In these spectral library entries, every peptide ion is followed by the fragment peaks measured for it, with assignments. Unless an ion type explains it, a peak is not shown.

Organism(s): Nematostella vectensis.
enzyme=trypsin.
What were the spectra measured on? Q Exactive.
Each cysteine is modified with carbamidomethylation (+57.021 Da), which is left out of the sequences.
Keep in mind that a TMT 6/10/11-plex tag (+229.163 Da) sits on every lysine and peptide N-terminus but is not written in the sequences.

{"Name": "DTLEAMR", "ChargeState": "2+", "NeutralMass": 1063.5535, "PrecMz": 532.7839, "masses": [102.055,104.053,112.087,158.092,175.118,230.169,289.132,306.158,317.202,345.196,360.169,377.195,418.248,446.243,489.210,506.238,523.772,559.327,619.320,660.375,670.356,688.369,703.340,720.368,731.411,741.392,759.406,890.453], "heights": [85,187,102,214,715,1000,120,28,13,150,56,248,55,151,11,36,47,200,39,83,12,558,14,302,57,21,393,48], "annotation": ["imm. E","imm. M","imm. R-NH3","y(1)-NH3","y(1)","tag ion","y(2)-NH3","y(2)","a(1)","b(1)","y(3)-NH3","y(3)","a(2)","b(2)","y(4)-NH3","y(4)","precursor-H2O^2+","b(3)","y(5)","a(4)","b(4)-H2O","b(4)","y(6)-NH3","y(6)","a(5)","b(5)-H2O","b(5)","b(6)"]}
Match confidence: 99%

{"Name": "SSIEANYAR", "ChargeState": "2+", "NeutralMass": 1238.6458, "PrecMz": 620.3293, "masses": [102.055,112.087,136.075,157.107,158.092,175.118,229.129,230.169,246.154,289.206,317.201,349.148,392.191,404.233,489.320,506.234,517.315,594.297,618.361,646.358,717.393,723.338,803.438,831.436,836.418,923.456,966.503,994.498], "heights": [81,164,357,38,177,1000,66,754,33,101,184,27,30,96,40,30,81,145,45,232,159,27,30,245,48,156,46,74], "annotation": ["imm. E","imm. R-NH3","imm. Y","y(1)-H2O","y(1)-NH3","y(1)","y(2)-NH3","tag ion","y(2)","a(1)","b(1)","internal-ANY","y(3)-NH3","b(2)","a(3)","y(4)-NH3","b(3)","y(5)","a(4)","b(4)","b(5)","y(6)","a(6)","b(6)","y(7)","y(8)","a(7)","b(7)"]}
Match confidence: 99%

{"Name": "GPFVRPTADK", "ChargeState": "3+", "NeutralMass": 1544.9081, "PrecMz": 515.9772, "masses": [112.087,120.081,230.169,259.196,287.190,376.274,384.242,385.170,458.772,491.301,503.316,531.310,562.337,602.385,630.377,645.376,742.426,758.484,760.437,769.452,786.479,899.510,1015.603,1027.620,1055.615,1162.676,1170.641,1242.696], "heights": [182,37,1000,60,205,661,39,43,26,173,112,602,256,109,23,23,27,110,701,239,449,154,25,36,28,28,487,20], "annotation": ["imm. R-NH3","imm. F","tag ion","a(1)","b(1)","y(1)","b(2)","internal-PTAD","y(6)^2+","y(2)","a(3)","b(3)","y(3)","a(4)","b(4)","y(4)-H2O","y(5)-H2O","a(5)","y(5)","b(5)-NH3","b(5)","y(6)-NH3","y(7)","a(8)","b(8)","y(8)","b(9)","y(9)-NH3"]}
Match confidence: 99%

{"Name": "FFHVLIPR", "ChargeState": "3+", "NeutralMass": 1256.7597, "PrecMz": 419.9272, "masses": [110.071,111.073,112.086,120.080,158.092,175.118,199.179,209.138,227.174,230.169,237.133,254.160,255.144,272.170,349.242,377.237,380.718,385.254,496.309,498.337,524.304,597.405,633.367,661.362,734.464], "heights": [1000,40,20,84,30,137,35,14,13,89,13,15,268,179,54,297,26,101,104,344,543,158,178,288,12], "annotation": ["imm. H","imm. H isotope","imm. R-NH3","imm. F","y(1)-NH3","y(1)","internal-LI-CO","internal-HV-CO","internal-LI","tag ion","internal-HV","y(2)-H2O","y(2)-NH3","y(2)","a(1)","b(1)","b(4)^2+","y(3)","a(2)","y(4)","b(2)","y(5)","a(3)","b(3)","y(6)"]}
Match confidence: 99%